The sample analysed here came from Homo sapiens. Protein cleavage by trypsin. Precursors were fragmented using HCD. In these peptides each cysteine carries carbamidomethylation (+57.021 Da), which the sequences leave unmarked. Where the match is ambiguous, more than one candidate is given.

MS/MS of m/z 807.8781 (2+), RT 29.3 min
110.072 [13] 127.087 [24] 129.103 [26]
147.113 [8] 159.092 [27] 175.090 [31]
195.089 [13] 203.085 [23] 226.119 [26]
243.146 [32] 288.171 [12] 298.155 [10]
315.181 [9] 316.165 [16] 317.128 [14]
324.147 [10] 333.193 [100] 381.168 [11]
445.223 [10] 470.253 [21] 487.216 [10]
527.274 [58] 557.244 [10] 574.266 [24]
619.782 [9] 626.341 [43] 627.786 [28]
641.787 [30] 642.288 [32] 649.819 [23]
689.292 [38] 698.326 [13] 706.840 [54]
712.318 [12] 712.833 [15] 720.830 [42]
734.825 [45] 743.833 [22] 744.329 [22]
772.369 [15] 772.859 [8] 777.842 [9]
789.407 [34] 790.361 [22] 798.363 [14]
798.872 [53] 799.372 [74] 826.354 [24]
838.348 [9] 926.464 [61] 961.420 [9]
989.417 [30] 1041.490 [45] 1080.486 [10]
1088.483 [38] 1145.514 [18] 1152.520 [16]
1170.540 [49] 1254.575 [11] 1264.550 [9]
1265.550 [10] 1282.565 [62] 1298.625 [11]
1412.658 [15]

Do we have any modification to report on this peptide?
No, none.

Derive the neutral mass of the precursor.
The expression (m/z − 1.00728) × 2 evaluates to 1613.742 Da.

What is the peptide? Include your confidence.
{"AMNKEDHYVGHWK": "confident"}

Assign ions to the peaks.
imm H 110.072, y1-H2O 129.103, y1 147.113, imm W 159.092, a2 175.090, int(GH) 195.089, b2 203.085, int(NK) 243.146, y2-H2O 315.181, y2-NH3 316.165, b3 317.128, int(HW) 324.147, y2 333.193, int(GHW) 381.168, b4 445.223, y3 470.253, int(NKED) 487.216, y4 527.274, b5-NH3 557.244, b5 574.266, y5 626.341, b11++ 641.787, b11++ 13C 642.288, y10++ 649.819, b6 689.292, y11-NH3++ 698.326, y11++ 706.840, b12++ 734.825, y6 789.407, a7 798.363, precursor-H2O++ 798.872, precursor-NH3++ 799.372, b7 826.354, y7 926.464, a8 961.420, b8 989.417, y8 1041.490, b9 1088.483, b10 1145.514, y9-H2O 1152.520, y9 1170.540, a11 1254.575, b11-H2O 1264.550, b11-NH3 1265.550, b11 1282.565, y10 1298.625